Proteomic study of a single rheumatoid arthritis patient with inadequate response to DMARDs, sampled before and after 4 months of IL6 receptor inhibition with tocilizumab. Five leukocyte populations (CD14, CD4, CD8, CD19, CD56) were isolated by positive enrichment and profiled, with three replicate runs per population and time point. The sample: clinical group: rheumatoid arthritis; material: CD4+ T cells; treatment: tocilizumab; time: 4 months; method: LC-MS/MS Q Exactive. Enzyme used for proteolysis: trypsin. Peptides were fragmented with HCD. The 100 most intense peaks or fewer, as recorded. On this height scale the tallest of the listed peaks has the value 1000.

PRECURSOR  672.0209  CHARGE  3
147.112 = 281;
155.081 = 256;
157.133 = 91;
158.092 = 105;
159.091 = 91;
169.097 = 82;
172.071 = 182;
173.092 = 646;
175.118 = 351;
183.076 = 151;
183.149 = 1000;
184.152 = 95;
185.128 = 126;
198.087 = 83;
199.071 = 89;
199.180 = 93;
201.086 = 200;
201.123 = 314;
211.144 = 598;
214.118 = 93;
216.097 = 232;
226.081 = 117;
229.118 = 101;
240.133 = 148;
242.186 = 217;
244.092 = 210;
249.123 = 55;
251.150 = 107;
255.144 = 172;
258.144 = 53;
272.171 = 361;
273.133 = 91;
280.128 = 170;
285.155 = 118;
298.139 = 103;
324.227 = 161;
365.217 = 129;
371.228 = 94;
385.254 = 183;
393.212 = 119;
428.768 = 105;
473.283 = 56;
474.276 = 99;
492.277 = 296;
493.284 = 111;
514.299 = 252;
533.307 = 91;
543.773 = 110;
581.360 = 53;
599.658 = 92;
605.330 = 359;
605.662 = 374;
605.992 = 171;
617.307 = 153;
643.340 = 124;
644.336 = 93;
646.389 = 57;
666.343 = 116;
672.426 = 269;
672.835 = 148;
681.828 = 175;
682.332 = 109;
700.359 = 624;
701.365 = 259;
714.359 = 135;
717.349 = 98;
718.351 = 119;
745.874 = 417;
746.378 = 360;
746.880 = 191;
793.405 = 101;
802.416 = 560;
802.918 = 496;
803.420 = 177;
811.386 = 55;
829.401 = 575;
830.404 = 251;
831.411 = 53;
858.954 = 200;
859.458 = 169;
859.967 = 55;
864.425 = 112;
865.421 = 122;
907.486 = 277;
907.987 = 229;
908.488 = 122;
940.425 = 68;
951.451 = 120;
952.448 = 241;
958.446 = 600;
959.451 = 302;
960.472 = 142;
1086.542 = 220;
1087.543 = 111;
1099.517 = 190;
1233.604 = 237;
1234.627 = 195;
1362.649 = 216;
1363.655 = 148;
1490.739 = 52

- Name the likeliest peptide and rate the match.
  EAPILKEFKEEGEEIPR - confident

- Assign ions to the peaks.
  [(158.09, "y1-NH3"), (169.10, "int(AP)"), (173.09, "a2"), (175.12, "y1"), (183.08, "b2-H2O"), (183.15, "int(PI-CO)"), (184.15, "int(PI-CO) iso1"), (201.09, "b2"), (211.14, "int(PI)"), (240.13, "int(KE-H2O)"), (242.19, "int(LK)"), (255.14, "y2-NH3"), (258.14, "int(KE)"), (272.17, "y2"), (280.13, "b3-H2O"), (298.14, "b3"), (324.23, "int(PIL)"), (371.23, "int(LKE)"), (385.25, "y3"), (393.21, "b4-H2O"), (514.30, "y4"), (533.31, "int(KEFK)"), (543.77, "y9 2+"), (581.36, "int(PILKE)"), (605.33, "y15 3+"), (605.66, "y15 3+ iso1"), (605.99, "y15 3+ iso2"), (617.31, "y10 2+"), (643.34, "y5"), (666.34, "parent-NH3 3+"), (681.83, "y11 2+"), (682.33, "y11 2+ iso1"), (700.36, "y6"), (701.37, "y6 iso1"), (745.87, "y12 2+"), (746.38, "y12 2+ iso1"), (746.88, "y12 2+ iso2"), (793.41, "y13-H2O 2+"), (802.42, "y13 2+"), (802.92, "y13 2+ iso1"), (803.42, "y13 2+ iso2"), (811.39, "y7-H2O"), (829.40, "y7"), (830.40, "y7 iso1"), (831.41, "y7 iso2"), (858.95, "y14 2+"), (859.46, "y14 2+ iso1"), (859.97, "y14 2+ iso2"), (907.49, "y15 2+"), (907.99, "y15 2+ iso1"), (908.49, "y15 2+ iso2"), (940.43, "y8-H2O"), (958.45, "y8"), (959.45, "y8 iso1"), (1086.54, "y9"), (1087.54, "y9 iso1"), (1233.60, "y10"), (1362.65, "y11"), (1363.66, "y11 iso1"), (1490.74, "y12")]